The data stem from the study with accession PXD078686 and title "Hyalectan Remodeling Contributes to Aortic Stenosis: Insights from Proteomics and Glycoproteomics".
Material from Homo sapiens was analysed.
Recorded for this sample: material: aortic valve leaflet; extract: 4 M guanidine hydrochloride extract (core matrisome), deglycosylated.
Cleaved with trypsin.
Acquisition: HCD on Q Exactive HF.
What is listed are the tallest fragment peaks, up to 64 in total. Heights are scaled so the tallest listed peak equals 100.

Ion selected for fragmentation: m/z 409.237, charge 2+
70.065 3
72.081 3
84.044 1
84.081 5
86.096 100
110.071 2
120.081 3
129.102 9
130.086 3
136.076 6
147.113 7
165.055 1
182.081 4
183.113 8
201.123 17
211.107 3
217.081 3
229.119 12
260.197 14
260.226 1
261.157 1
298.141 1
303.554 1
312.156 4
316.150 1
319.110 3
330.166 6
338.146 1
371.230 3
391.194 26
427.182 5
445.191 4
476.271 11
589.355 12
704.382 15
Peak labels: 147.113 y1 +K, 260.197 y2 +I, 476.271 y4 +SE, 589.355 y5 +I, 704.382 y6 +D, 229.119 b2 +LD, 129.102 y1-H2O, 130.086 y1-NH3, 371.230 y3-H2O, 211.107 b2-H2O, 201.123 a2, 217.081 internal-SE, 298.141 internal-DIS-H2O, 312.156 internal-ISE-H2O, 316.150 internal-DIS, 330.166 internal-ISE, 445.191 internal-DISE, 84.044 imm. E-H2O, 84.081 imm. K-NH3, 86.096 imm. L/I
Call: LDISEIK
Confidence: 0.98
Modifications: none
Share of listed intensity explained: 77%
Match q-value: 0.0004
Source protein: Versican core protein (VCAN, P13611)
Position in protein: 450-456
Protein's organism: Homo sapiens
Measured neutral mass: 816.459 Da